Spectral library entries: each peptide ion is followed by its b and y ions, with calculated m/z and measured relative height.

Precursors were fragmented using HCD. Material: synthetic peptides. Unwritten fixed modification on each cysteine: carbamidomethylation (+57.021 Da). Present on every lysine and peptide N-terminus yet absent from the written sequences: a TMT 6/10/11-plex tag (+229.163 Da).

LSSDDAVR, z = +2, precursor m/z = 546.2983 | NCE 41
175.12; 78% [y(1)]
274.19; 4% [y(2)]
343.25; 19% [b(1)]
345.22; 74% [y(3)]
430.29; 8% [b(2)]
460.25; 40% [y(4)]
517.32; 6% [b(3)]
575.28; 2% [y(5)]
632.35; 29% [b(4)]
662.31; 5% [y(6)]
747.37; 100% [b(5)]
749.34; 18% [y(7)]
818.41; 38% [b(6)]

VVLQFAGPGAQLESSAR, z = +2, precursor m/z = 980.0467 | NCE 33
175.12; 20% [y(1)]
246.16; 6% [y(2)]
329.24; 88% [b(1)]
420.22; 31% [y(4)]
428.31; 100% [b(2)]
541.39; 85% [b(3)]
662.35; 7% [y(6)]
669.45; 72% [b(4)]
790.41; 7% [y(7)]
816.52; 50% [b(5)]
861.44; 8% [y(8)]
887.56; 51% [b(6)]
944.58; 34% [b(7)]
1015.52; 30% [y(10)]
1072.54; 69% [y(11)]
1143.58; 53% [y(12)]
1290.64; 45% [y(13)]
1418.70; 30% [y(14)]
1531.79; 35% [y(15)]
1539.87; 9% [b(13)]
1630.85; 27% [y(16)]

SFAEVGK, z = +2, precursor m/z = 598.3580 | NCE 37
317.20; 51% [b(1)]
376.28; 100% [y(1)]
433.30; 65% [y(2)]
464.27; 32% [b(2)]
532.37; 56% [y(3)]
535.31; 27% [b(3)]
661.41; 28% [y(4)]
664.35; 95% [b(4)]
732.45; 37% [y(5)]
763.42; 50% [b(5)]
820.44; 28% [b(6)]
879.51; 25% [y(6)]

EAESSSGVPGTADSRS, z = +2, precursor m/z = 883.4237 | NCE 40
262.15; 25% [y(2)]
349.18; 100% [y(3)]
359.21; 30% [b(1)]
430.25; 14% [b(2)]
464.21; 3% [y(4)]
535.25; 2% [y(5)]
559.29; 19% [b(3)]
636.29; 1% [y(6)]
646.32; 8% [b(4)]
693.32; 1% [y(7)]
733.36; 6% [b(5)]
790.37; 17% [y(8)]
820.39; 7% [b(6)]
830.90; 2% [b(15)++]
877.41; 31% [b(7)]
889.44; 1% [y(9)]
946.46; 3% [y(10)]
976.48; 18% [b(8)]
1033.49; 3% [y(11)]
1120.52; 3% [y(12)]
1207.55; 5% [y(13)]
1336.60; 2% [y(14)]
1407.63; 3% [y(15)]
1417.66; 1% [b(13)]

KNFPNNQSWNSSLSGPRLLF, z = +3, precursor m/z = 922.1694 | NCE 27
166.09; 3% [y(1)]
279.17; 3% [y(2)]
294.22; 6% [b(1)++]
351.24; 10% [b(2)++]
424.77; 55% [b(3)++]
473.30; 6% [b(4)++]
530.32; 25% [b(5)++]
587.34; 37% [b(6)++]
587.43; 5% [b(1)]
645.41; 16% [y(5)]
651.37; 100% [b(7)++]
688.87; 2% [y(12)++]
694.89; 88% [b(8)++]
701.47; 7% [b(2)]
702.43; 29% [y(6)]
787.93; 42% [b(9)++]
789.46; 37% [y(7)]
844.95; 51% [b(10)++]
848.54; 20% [b(3)]
888.47; 30% [b(11)++]
902.55; 18% [y(8)]
931.98; 22% [b(12)++]
958.98; 12% [y(17)++]
988.52; 20% [b(13)++]
989.58; 24% [y(9)]
1032.04; 17% [b(14)++]
1059.64; 5% [b(5)]
1060.55; 6% [b(15)++]
1076.61; 27% [y(10)]
1173.68; 4% [b(6)]
1190.65; 32% [y(11)]
1301.74; 4% [b(7)]
1376.73; 14% [y(12)]
1388.77; 2% [b(8)]
1463.76; 14% [y(13)]

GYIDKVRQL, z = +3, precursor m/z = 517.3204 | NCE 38
132.10; 6% [y(1)]
260.16; 5% [y(2)]
287.19; 11% [b(1)]
416.26; 7% [y(3)]
436.80; 100% [y(5)++]
450.26; 36% [b(2)]
494.31; 6% [y(6)++]
515.33; 7% [y(4)]
518.32; 96% [b(5)++]
550.85; 8% [y(7)++]
563.34; 15% [b(3)]
567.85; 55% [b(6)++]
632.38; 13% [y(8)++]
645.90; 9% [b(7)++]
678.37; 65% [b(4)]
987.61; 3% [y(6)]

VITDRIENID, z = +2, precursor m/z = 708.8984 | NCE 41
134.04; 6% [y(1)]
247.13; 8% [y(2)]
329.24; 100% [b(1)]
407.75; 32% [b(5)++]
442.32; 80% [b(2)]
528.82; 33% [b(7)++]
543.37; 39% [b(3)]
585.84; 48% [b(8)++]
642.38; 8% [b(9)++]
658.40; 94% [b(4)]
759.40; 95% [y(6)]
975.47; 23% [y(8)]
1056.63; 6% [b(7)]
1088.56; 50% [y(9)]
1170.67; 11% [b(8)]

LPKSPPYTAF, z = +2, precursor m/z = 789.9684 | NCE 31
166.09; 5% [y(1)]
237.12; 4% [y(2)]
338.17; 1% [y(3)]
343.25; 71% [b(1)]
440.31; 1% [b(2)]
491.33; 6% [b(5)++]
539.85; 2% [b(6)++]
598.29; 4% [y(5)]
618.84; 7% [y(9)++]
621.39; 71% [b(7)++]
671.91; 100% [b(8)++]
695.34; 61% [y(6)]
707.43; 79% [b(9)++]
782.37; 5% [y(7)]
797.56; 13% [b(3)]
884.60; 29% [b(4)]
1139.63; 2% [y(8)]
1236.68; 82% [y(9)]
1241.77; 6% [b(7)]

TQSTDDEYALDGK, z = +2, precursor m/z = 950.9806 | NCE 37
331.22; 21% [b(1)]
376.28; 10% [y(1)]
433.30; 100% [y(2)]
459.28; 18% [b(2)]
546.31; 10% [b(3)]
548.32; 19% [y(3)]
647.36; 6% [b(4)]
661.41; 13% [y(4)]
732.45; 14% [y(5)]
762.38; 26% [b(5)]
877.41; 35% [b(6)]
895.51; 10% [y(6)]
1006.45; 23% [b(7)]
1024.55; 11% [y(7)]
1139.58; 7% [y(8)]
1169.52; 14% [b(8)]
1240.55; 12% [b(9)]
1254.61; 3% [y(9)]
1353.64; 4% [b(10)]
1355.65; 3% [y(10)]
1442.68; 4% [y(11)]
1468.66; 14% [b(11)]
1525.69; 1% [b(12)]
1570.74; 1% [y(12)]